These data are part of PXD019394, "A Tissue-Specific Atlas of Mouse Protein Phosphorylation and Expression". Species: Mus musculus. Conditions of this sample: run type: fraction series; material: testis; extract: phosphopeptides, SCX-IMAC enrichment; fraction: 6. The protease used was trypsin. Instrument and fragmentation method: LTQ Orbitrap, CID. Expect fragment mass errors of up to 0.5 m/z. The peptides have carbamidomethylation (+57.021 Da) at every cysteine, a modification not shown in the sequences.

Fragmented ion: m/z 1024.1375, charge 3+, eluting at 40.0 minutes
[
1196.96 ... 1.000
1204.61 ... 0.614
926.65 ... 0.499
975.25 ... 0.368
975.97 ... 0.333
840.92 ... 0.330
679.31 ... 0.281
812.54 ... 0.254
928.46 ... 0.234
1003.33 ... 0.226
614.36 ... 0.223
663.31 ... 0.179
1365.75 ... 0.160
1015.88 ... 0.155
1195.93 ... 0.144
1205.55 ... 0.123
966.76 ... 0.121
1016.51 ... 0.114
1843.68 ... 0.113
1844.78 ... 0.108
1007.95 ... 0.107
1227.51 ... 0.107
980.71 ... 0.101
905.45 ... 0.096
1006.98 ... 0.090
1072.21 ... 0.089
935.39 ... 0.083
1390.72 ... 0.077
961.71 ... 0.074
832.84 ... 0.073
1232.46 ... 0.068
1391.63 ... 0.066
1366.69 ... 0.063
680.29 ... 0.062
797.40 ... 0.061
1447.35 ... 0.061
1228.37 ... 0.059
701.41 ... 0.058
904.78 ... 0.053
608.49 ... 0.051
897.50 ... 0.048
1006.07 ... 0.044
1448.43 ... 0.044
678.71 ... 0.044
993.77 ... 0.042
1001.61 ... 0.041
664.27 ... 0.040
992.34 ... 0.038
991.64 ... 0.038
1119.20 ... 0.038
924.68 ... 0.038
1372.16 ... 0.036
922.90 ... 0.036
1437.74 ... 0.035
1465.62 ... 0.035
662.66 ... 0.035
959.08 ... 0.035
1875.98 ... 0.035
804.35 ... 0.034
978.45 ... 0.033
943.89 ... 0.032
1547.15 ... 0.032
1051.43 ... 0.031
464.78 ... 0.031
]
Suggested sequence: GLP(ox)GPP(ox)GAPGPQGFQGPP(ox)GEP(ox)GEP(ox)GGSGPMGPR
Estimated probability: 0.15
Other contenders: GLP(ox)GPPGAP(ox)GPQGFQGPP(ox)GEP(ox)GEP(ox)GGSGPMGPR (prob. 0.15); GLPGPP(ox)GAP(ox)GPQGFQGPP(ox)GEP(ox)GEP(ox)GGSGPMGPR (prob. 0.05); other (prob. 0.65)
Measured neutral mass: 3069.391 Da
Peak assignments for the leading candidate: 614.36 y6, 701.41 y7 +S, 928.46 y10 +P(ox)GG, 464.78 y10++, 1227.51 y13 +P(ox)GE, 678.71 y14++ +E, 812.54 y17++ +PP(ox)G, 840.92 y18++ +G, 904.78 y19++ +Q, 978.45 y20++ +F, 1006.98 y21++ +G, 1196.96 y25++, 1365.75 y29++, 679.31 b8, 1390.72 b15, 1843.68 b20, 1007.95 b22++ +P(ox)G, 1072.21 b23++ +E, 797.40 y9-H2O, 680.29 b8 13C, 1228.37 y13 13C, 1391.63 b15 13C, 1844.78 b20 13C